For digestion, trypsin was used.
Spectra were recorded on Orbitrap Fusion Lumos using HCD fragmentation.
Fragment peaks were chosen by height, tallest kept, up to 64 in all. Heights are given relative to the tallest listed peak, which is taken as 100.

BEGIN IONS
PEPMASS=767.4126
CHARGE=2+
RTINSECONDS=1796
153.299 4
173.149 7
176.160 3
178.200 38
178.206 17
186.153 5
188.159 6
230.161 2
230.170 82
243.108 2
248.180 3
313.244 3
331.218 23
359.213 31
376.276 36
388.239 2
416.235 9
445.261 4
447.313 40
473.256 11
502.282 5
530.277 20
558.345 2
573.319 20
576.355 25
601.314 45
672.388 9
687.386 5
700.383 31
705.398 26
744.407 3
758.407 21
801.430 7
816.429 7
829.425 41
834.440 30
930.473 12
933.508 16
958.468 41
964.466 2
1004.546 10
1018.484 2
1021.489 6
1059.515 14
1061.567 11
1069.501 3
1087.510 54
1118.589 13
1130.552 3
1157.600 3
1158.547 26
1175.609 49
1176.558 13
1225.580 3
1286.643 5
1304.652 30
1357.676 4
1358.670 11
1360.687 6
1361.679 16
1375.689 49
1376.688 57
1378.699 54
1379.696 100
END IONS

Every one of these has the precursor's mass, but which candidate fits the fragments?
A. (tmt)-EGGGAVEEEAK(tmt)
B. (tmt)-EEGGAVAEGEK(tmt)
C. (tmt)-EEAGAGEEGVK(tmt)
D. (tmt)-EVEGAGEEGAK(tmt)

Answer: A ((tmt)-EGGGAVEEEAK(tmt)). b and y ions that find a matching peak: 20 for A, 4 for B, 4 for C and 6 for D.

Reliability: confident, 99%
Fragment assignments:
tag ion 230.17
int. GGGA 243.11
a1 331.22
b1 359.21
y1 376.28
a2 388.24
b2 416.24
a3 445.26
y2 447.31
b3 473.26
a4 502.28
b4 530.28
y3-18 558.35
a5 573.32
y3 576.36
b5 601.31
a6 672.39
y4-18 687.39
b6 700.38
y4 705.40
p-18^2 758.41
a7 801.43
y5-18 816.43
b7 829.43
y5 834.44
a8 930.47
y6 933.51
b8 958.47
y7 1004.55
a9 1059.52
y8 1061.57
b9-18 1069.50
b9 1087.51
y9 1118.59
a10 1130.55
y10-18 1157.60
b10 1158.55
y10 1175.61